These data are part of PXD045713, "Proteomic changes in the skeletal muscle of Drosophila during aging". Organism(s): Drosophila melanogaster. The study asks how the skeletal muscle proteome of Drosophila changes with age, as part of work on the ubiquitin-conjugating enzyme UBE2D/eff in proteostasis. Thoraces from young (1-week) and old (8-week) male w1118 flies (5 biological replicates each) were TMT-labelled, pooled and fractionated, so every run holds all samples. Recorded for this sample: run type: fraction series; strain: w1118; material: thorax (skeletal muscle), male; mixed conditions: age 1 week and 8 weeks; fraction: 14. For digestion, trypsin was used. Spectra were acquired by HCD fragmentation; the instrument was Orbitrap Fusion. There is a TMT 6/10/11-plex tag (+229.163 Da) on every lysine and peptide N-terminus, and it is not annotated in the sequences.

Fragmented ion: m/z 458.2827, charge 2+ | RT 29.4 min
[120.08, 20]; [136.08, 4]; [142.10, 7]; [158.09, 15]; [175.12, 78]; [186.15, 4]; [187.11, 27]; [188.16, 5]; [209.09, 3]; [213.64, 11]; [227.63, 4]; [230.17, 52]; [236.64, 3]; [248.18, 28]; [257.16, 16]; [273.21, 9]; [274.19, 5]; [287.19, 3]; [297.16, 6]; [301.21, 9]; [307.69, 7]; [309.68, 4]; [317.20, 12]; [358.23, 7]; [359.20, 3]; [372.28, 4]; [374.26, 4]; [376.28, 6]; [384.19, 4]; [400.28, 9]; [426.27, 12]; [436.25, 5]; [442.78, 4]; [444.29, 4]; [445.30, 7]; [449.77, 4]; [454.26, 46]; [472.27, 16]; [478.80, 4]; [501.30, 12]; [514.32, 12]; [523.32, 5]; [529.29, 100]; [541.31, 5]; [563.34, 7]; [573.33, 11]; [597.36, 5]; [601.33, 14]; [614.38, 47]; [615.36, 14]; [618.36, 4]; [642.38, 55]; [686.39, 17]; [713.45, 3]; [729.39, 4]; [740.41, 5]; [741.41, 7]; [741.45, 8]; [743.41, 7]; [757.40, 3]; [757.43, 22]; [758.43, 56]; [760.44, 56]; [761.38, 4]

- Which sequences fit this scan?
  AGNGIVR - 0.99

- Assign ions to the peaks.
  {"175.12": "y1", "274.19": "y2", "444.29": "y4", "615.36": "y6", "301.21": "b1", "358.23": "b2", "472.27": "b3", "529.29": "b4", "642.38": "b5", "741.45": "b6", "158.09": "y1-NH3", "257.16": "y2-NH3", "541.31": "y5-NH3", "454.26": "b3-H2O", "273.21": "a1", "501.30": "a4", "614.38": "a5", "713.45": "a6", "449.77": "precursor-NH3^2", "230.17": "cleaved tag"}

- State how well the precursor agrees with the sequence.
  Calculated m/z 458.2823 implies an error of +0.9 ppm.

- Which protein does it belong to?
  Unconventional myosin IC (Myo61F, Q23979), residues 547 to 553; the same sequence is also encoded elsewhere (other genes: 1).

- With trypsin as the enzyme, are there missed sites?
  Count: 0.